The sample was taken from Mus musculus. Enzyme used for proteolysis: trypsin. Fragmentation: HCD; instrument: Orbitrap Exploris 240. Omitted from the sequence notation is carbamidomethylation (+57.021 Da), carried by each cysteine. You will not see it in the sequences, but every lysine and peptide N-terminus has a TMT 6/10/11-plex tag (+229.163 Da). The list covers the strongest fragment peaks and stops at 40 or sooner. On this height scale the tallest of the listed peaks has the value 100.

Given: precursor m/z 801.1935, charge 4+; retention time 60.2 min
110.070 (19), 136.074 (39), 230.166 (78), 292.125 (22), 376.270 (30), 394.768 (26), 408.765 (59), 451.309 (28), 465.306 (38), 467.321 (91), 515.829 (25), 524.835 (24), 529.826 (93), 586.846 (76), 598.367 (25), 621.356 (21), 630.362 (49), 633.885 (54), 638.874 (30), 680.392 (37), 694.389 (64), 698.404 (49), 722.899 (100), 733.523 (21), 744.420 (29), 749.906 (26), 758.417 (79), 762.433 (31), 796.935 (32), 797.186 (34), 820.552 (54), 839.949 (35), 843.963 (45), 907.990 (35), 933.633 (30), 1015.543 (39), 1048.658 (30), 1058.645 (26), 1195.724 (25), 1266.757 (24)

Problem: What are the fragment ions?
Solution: 376.270 y(1)+, 733.523 y(2)+, 820.552 y(3)+, 933.633 y(4)+, 467.321 y(4)++, 1048.658 y(5)+, 524.835 y(5)++, 1195.724 y(6)+, 598.367 y(6)++, 1266.757 y(7)+, 633.885 y(7)++, 698.404 y(8)++, 762.433 y(9)++, 843.963 y(10)++, 907.990 y(12)++, 1015.543 y(14)++, 408.765 b(3)++, 465.306 b(4)++, 1058.645 b(5)+, 529.826 b(5)++, 586.846 b(6)++, 630.362 b(7)++, 694.389 b(8)++, 722.899 b(9)++, 758.417 b(10)++, 839.949 b(11)++, 515.829 y(5)-H2O++, 621.356 b(7)-H2O++, 749.906 b(10)-NH3++, 796.935 parent-NH3++++, 292.125 int. YQ, 136.074 imm(Y), 230.166 cleaved tag, 797.186 parent-NH3++++ 13C

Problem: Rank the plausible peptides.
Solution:
* KQTIENSQGAYQEAFDISKK: confident

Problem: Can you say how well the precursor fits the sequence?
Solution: Calc. m/z 801.2036, error -12.6 ppm.